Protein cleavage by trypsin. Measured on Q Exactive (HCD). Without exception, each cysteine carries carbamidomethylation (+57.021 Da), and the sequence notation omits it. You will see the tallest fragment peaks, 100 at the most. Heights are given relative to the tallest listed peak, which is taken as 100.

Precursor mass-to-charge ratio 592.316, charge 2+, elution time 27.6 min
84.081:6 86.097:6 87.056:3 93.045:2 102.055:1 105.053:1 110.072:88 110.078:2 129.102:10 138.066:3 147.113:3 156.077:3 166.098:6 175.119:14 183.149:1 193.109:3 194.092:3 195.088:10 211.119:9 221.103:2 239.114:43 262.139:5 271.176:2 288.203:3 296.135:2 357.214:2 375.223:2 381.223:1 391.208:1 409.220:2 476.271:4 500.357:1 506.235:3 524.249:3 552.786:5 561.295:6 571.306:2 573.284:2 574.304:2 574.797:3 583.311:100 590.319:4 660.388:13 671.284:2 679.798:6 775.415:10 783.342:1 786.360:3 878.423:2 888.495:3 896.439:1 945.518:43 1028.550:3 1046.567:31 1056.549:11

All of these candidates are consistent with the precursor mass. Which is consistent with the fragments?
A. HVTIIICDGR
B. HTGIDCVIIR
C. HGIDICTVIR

(B)
Matched b and y ions stand at 2 for A, 14 for B and 6 for C.

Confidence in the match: very high, 99%
Assignments: 583.311 [precursor-H2O^2+] | 110.072 [H immonium] | 239.114 [b2] | 945.518 [y8] | 1046.567 [y9] | 175.119 [y1] | 660.388 [y5] | 775.415 [y6] | 211.119 [a2] | 86.097 [L/I immonium] | 888.495 [y7] | 524.249 [b5] | 506.235 [b5-H2O] | 1028.550 [y9-H2O] | 288.203 [y2] | 271.176 [y2-NH3] | 409.220 [b4] | 221.103 [b2-H2O] | 296.135 [b3] | 878.423 [b8-H2O] | 391.208 [b4-H2O] | 783.342 [b7] | 500.357 [y4] | 381.223 [a4] | 896.439 [b8]